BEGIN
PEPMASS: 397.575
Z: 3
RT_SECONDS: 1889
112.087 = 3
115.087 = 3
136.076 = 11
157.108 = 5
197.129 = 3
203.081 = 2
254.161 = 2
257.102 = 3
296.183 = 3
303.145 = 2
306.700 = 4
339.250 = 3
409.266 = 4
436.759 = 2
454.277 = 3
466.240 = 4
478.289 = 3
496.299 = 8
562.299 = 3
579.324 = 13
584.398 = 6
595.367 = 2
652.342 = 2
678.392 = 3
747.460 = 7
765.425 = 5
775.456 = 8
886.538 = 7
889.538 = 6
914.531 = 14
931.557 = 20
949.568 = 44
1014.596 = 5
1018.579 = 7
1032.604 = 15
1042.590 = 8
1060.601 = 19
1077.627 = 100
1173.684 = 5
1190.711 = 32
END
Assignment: RRLSVYRQI 99%
Mods: none; Chemical formula: C52H91N19O13; Matched intensity: 38%; Backbone bonds with an ion: 6 of 8; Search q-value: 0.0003; Taxon: Homo sapiens; Order not fixed by the main ion series: Q8-I9
Ions assigned: 1190.711 is precursor | 931.557 is b7 | 914.531 is b7-NH3 | 579.324 is y4 | 136.076 is imm. Y | 1042.590 is b8-NH3 | 496.299 is b4-NH3 | 775.456 is b6 | 747.460 is a6 | 765.425 is y6 | 157.108 is b2²⁺ | 409.266 is b3-NH3 | 306.700 is b5²⁺ | 678.392 is y5 | 112.087 is imm. R-NH3 | 296.183 is b2-NH3 | 562.299 is y4-NH3 | 595.367 is b5-NH3

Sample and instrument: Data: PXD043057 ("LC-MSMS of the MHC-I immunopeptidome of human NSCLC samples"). The biological source of the sample is Homo sapiens. Recorded for this sample: material: lung tumor tissue; clinical group: non-small cell lung carcinoma; extract: MHC class I immunoprecipitation (W6/32), eluted peptides. The analysis was done without digesting the sample with a protease. MS instrument: orbitrap.